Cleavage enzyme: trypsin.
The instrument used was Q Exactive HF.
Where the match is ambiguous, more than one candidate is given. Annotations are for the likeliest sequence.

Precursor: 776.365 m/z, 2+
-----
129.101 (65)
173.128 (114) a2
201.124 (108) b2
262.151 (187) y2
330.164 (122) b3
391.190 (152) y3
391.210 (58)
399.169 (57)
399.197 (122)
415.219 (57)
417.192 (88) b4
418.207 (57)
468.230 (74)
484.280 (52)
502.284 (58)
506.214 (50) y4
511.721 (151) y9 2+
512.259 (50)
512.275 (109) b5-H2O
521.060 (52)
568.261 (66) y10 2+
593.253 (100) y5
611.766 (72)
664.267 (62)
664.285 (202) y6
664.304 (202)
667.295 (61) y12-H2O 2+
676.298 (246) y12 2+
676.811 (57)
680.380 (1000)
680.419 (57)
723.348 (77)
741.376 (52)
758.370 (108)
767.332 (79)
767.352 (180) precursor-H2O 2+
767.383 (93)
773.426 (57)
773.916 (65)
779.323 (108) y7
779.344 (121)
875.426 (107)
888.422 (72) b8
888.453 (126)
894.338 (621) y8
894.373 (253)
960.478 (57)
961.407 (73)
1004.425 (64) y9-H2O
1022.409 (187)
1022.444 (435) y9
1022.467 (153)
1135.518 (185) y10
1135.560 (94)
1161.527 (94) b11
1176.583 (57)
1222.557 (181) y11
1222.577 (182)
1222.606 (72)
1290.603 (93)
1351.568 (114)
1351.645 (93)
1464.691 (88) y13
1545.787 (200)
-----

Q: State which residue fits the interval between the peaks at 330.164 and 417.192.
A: The step is 87.028; serine (S) has residue mass 87.032 and matches it.

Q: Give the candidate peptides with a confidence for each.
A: SLESLKDDASDESR (99%)

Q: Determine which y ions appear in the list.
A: y2, y3, y4, y5, y6, y7, y8, y9, y10, y11, y12 and y13.

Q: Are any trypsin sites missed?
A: 1 skipped, after K6.